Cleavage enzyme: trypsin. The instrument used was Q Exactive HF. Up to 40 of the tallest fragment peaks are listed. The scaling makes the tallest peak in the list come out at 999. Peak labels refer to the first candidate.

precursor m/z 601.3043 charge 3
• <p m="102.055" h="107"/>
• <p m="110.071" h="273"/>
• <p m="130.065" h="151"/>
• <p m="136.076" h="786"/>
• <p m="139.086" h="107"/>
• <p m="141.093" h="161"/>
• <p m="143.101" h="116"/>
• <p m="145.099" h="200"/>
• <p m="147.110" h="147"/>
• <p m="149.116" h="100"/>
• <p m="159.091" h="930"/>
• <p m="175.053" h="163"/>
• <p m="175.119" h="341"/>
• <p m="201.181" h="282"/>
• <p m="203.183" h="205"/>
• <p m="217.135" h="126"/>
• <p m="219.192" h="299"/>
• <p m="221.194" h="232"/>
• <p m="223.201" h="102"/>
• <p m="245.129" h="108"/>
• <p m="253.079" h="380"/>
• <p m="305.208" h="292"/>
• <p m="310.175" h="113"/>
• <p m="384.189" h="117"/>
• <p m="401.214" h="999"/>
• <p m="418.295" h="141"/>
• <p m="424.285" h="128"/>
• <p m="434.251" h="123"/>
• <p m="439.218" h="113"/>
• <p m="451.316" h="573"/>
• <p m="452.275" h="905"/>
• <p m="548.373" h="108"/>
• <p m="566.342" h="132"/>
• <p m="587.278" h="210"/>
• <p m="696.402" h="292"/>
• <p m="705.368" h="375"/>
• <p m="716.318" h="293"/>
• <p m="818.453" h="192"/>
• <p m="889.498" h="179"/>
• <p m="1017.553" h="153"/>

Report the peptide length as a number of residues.
It has 12 residues.

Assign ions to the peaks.
| m/z | ion |
|---|---|
| 175.119 | y1 |
| 401.214 | y3 |
| 587.278 | y5 |
| 716.318 | y6 |
| 696.402 | b3 |
| 384.189 | y3-NH3 |
| 424.285 | a1 |
| 102.055 | Imm-E |
| 136.076 | Imm-Y |

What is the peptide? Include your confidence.
[+304.2054]-FPFYNIEADPER (very high)

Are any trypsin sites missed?
None.

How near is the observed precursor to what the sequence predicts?
The expected m/z is 601.3069, making the error -4.4 ppm.

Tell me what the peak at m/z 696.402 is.
m/z 696.402 is identified as b3, representing the first 3 residues (FPF), charge 1+.

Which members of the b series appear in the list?
b3.